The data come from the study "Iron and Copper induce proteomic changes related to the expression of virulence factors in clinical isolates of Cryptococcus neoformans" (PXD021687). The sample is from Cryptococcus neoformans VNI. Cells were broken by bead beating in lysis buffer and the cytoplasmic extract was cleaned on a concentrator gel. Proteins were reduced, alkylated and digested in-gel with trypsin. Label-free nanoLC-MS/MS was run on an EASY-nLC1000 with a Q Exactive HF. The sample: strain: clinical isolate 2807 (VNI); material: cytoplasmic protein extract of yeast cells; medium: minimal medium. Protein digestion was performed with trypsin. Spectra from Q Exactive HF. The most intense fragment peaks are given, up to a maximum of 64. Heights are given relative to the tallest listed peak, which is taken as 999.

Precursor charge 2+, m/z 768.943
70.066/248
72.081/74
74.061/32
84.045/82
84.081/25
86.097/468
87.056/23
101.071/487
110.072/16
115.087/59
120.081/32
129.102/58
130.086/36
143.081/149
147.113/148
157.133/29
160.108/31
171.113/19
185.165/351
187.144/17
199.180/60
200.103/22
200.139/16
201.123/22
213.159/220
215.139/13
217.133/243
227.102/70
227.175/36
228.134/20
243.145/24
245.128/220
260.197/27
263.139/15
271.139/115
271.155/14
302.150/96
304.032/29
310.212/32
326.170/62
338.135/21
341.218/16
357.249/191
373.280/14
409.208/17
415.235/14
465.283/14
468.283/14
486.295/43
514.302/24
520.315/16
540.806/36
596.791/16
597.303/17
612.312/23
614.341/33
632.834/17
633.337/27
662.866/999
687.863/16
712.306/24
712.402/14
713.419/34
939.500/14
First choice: IVPFGPNVNIEPLK (99%)
Modified residues: none | Chemical formula: C73H117N17O19 | Calculated monoisotopic mass: 1535.8712 Da | Share of listed intensity explained: 72% | Bonds covered: 10 of 13 | Protein match: Glutathione S-transferase omega-like 2 (CNAG_01893, J9VZJ8) | Residues the ladder does not order: P6-V8, N9-I10
Interpreted peaks: imm(P) 70.066, imm(V) 72.081, imm(E-H2O) 84.045, imm(K-NH3) 84.081, imm(L/I) 86.097, imm(N) 87.056, imm(F) 120.081, y1-H2O 129.102, y1-NH3 130.086, y1 147.113, a2 185.165, int. NI-CO 200.139, b2 213.159, int. PF-CO 217.133, int. EP 227.102, int. NI 228.134, int. PF 245.128, y2 260.197, int. PFG 302.150, b3 310.212, y3 357.249, y4-H2O 468.283, y4 486.295, b5 514.302, y10^2 540.806, int. PFGPNV 612.312, y11^2 614.341, y12^2 662.866, y13^2 712.402, y6 713.419